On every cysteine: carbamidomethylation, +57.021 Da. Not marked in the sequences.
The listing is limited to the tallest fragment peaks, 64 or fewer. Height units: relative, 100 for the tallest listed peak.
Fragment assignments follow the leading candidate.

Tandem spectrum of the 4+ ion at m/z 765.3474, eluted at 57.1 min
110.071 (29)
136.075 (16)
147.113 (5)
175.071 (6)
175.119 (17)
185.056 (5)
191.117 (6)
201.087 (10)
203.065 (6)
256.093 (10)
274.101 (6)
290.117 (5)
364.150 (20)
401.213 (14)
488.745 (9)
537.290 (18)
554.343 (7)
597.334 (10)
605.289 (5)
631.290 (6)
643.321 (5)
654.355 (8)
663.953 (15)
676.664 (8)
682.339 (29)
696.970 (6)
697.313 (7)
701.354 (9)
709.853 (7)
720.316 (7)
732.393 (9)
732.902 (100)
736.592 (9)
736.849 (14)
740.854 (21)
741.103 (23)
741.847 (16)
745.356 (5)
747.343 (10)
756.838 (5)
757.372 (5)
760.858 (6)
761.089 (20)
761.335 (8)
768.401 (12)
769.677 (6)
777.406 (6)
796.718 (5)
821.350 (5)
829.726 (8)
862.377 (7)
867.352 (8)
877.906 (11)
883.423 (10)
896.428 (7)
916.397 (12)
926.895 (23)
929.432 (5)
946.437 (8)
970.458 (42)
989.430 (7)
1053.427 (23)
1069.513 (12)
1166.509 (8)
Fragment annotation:
- 175.119: y1
- 401.213: y3
- 597.334: y5
- 654.355: y6
- 768.401: y7
- 883.423: y8
- 970.458: y9
- 1069.513: y10
- 896.428: y16^2+
- 682.339: y18^3+
- 736.592: y26^4+
- 203.065: b2
- 274.101: b3
- 862.377: b15^2+
- 926.895: b16^2+
- 663.953: b17^3+
- 696.970: b18^3+
- 821.350: b22^3+
- 1166.509: y20-17^2+
- 185.056: b2-18
- 256.093: b3-18
- 916.397: b9-98
- 877.906: b16-98^2+
- 946.437: b17-98^2+
- 175.071: a2
- 740.854: p-98^4+
- 761.089: p-17^4+
- 201.087: AE internal
- 110.071: imm(H)
- 741.103: p-98^4+ iso1
- 761.335: p-17^4+ iso1
Best hit: DSAAEVHHS(+79.97)PREDLVEHVSDNGPVPER [85%]; alternatively something else [15%]
Modified residues: phosphorylation on S9
Formula: C124H193N40O49P
Monoisotopic mass: 3057.3578 Da
Mass error: +0.9 ppm
Explained intensity: 52%
Backbone bonds with an ion: 15 of 26
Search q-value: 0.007
Stretches of unproven order: A4-S9, P10-R11, E12-V15, P23-V24, P25-E26

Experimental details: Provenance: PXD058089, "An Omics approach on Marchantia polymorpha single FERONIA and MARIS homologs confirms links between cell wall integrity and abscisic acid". Biological source: Marchantia polymorpha. Sample conditions: run type: fraction series; material: thallus with rhizoids; pooled conditions: Tak-1, Tak-2, Mpfer-1, Mpmri-1; extract: strong cation exchange fractionation; fraction: SCX fraction 7. For digestion, trypsin was used. The measurements used Q Exactive Plus as the mass spectrometer and HCD for fragmentation.